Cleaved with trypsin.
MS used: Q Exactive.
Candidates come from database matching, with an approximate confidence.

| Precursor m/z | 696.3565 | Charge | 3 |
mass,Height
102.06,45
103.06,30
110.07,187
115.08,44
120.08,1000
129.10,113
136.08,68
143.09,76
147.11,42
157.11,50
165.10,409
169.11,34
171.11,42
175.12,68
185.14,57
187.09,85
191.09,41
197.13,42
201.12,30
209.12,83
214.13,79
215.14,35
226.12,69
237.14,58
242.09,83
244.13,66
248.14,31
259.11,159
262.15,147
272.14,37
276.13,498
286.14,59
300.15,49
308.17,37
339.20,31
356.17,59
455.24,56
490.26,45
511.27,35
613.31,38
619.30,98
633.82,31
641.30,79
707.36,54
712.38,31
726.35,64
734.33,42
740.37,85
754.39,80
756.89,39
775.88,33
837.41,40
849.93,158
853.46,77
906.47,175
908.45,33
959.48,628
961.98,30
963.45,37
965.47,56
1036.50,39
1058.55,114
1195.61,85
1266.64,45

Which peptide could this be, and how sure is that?
FQIGEVFAHVPKDEVESR
Reliability: confident

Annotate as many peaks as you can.
- 120.08: imm(F)
- 959.48: y8
- 276.13: b2
- 110.07: imm(H)
- 906.47: y16²⁺
- 259.11: b2-NH3
- 849.93: y15²⁺
- 262.15: y2
- 1058.55: y9
- 619.30: y5
- 1195.61: y10
- 175.12: y1
- 244.13: internal KD
- 286.14: internal GEV
- 356.17: internal FAH
- 237.14: internal HV
- 455.24: internal VFAH
- 707.36: y12²⁺
- 300.15: internal IGE
- 1266.64: y11
- 102.06: imm(E)
- 490.26: y4
- 734.33: y6
- 197.13: internal VP
- 756.89: y13²⁺
- 308.17: internal AHV
- 633.82: y11²⁺
- 248.14: a2
- 961.98: y17-NH3²⁺